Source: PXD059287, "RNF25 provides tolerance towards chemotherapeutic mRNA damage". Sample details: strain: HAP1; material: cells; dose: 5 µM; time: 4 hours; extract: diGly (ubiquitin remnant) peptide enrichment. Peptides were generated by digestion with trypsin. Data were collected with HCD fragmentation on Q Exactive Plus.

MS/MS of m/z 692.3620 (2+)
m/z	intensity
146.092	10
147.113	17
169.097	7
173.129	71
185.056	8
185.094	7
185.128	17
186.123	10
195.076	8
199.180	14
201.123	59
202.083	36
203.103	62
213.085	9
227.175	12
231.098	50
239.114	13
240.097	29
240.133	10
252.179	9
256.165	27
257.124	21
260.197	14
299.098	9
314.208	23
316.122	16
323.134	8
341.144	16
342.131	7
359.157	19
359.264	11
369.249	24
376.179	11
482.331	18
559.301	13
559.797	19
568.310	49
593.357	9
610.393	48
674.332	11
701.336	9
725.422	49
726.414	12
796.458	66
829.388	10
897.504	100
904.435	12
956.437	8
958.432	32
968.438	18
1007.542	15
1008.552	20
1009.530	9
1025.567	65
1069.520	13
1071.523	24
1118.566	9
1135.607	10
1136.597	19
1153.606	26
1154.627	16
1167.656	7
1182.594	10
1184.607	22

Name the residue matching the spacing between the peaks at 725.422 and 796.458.
The match is alanine (A): gap 71.036, residue mass 71.037.

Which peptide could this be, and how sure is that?
- TEQQTADQLLAR[+10.0083] - 99%

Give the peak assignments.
{"y1": 185.13, "y2": 256.17, "y3": 369.25, "y4": 482.33, "y5": 610.39, "y6": 725.42, "y7": 796.46, "y8": 897.50, "y9": 1025.57, "b2": 231.10, "b3": 359.16, "y10-18": 1135.61, "y10-17": 1136.60, "y10-18^2": 568.31, "b2-18": 213.09, "b3-18": 341.14, "b3-17": 342.13, "a2": 203.10, "int. LL-28": 199.18, "int. LL": 227.18, "int. QQ": 257.12}

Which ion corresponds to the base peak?
The m/z 897.504 peak is y8, meaning the last 8 residues (TADQLLAR), charge 1+.

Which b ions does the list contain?
b2 and b3.

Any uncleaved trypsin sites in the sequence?
No.

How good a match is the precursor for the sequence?
The theoretical m/z is 692.3587, which gives an error of +4.7 ppm.